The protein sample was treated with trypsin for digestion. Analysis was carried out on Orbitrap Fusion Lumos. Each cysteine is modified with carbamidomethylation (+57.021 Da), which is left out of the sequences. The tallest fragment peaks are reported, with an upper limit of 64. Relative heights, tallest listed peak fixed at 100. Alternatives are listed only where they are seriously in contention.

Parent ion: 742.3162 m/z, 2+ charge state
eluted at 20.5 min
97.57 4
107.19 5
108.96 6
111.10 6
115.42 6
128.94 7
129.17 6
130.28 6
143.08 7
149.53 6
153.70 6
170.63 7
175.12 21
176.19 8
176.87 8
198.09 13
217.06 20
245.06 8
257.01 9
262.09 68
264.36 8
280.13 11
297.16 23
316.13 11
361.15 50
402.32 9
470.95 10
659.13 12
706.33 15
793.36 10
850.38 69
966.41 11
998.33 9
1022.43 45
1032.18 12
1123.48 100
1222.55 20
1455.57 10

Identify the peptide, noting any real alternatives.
{"M(ox)NVTGDGSGCNTVR": 0.99}

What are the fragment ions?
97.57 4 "?"
107.19 5 "?"
108.96 6 "?"
111.10 6 "?"
115.42 6 "?"
128.94 7 "?"
129.17 6 "?"
130.28 6 "?"
143.08 7 "?"
149.53 6 "?"
153.70 6 "?"
170.63 7 "?"
175.12 21 "y1"
176.19 8 "?"
176.87 8 "?"
198.09 13 "b2-CH4SO"
217.06 20 "?"
245.06 8 "b2-NH3"
257.01 9 "?"
262.09 68 "b2"
264.36 8 "?"
280.13 11 "?"
297.16 23 "b3-CH4SO"
316.13 11 "?"
361.15 50 "b3"
402.32 9 "?"
470.95 10 "?"
659.13 12 "?"
706.33 15 "y6"
793.36 10 "y7"
850.38 69 "y8"
966.41 11 "?"
998.33 9 "?"
1022.43 45 "y10"
1032.18 12 "?"
1123.48 100 "y11"
1222.55 20 "y12"
1455.57 10 "?"

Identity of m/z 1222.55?
m/z 1222.55 is labelled y12, which refers to the last 12 residues (VTGDGSGCNTVR), charge 1+.

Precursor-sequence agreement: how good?
A theoretical m/z of 742.3168 puts the error at -0.9 ppm.